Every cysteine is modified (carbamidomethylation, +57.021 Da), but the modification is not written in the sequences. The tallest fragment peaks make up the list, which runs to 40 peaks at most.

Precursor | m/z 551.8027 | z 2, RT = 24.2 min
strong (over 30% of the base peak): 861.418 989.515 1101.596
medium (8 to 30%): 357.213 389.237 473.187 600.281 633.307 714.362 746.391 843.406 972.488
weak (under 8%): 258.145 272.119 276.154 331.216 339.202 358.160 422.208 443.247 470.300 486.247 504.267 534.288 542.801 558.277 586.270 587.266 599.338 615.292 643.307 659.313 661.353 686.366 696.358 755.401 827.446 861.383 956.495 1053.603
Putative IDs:
* IKDLEDIEK [99%]
Modifications: none; Elemental formula: C48H83N11O18; Matched intensity: 72%; Bond coverage: 8 of 8; From protein: Transcription-repair-coupling factor (mfd, A0A0H3C9F5); Position in protein: 825-833
Ions assigned: 861.418 y7, 989.515 y8, 746.391 y6, 473.187 internal-DLED, 633.307 y5, 972.488 y8-NH3, 714.362 b6, 843.406 y7-H2O, 389.237 y3, 357.213 b3, 504.267 y4, 276.154 y2, 486.247 y4-H2O, 358.160 internal-DLE, 956.495 b8, 258.145 y2-H2O, 599.338 b5, 542.801 parent-H2O++, 339.202 b3-H2O, 686.366 a6, 827.446 b7, 615.292 y5-H2O, 696.358 b6-H2O, 422.208 y7-H2O++, 470.300 b4

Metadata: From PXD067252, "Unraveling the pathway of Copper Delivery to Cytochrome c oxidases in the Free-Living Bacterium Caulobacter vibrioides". Organism: Caulobacter vibrioides NA1000. The sample: strain: NA1000; material: whole cells. The digesting enzyme was trypsin. Acquisition instrument: timsTOF Pro.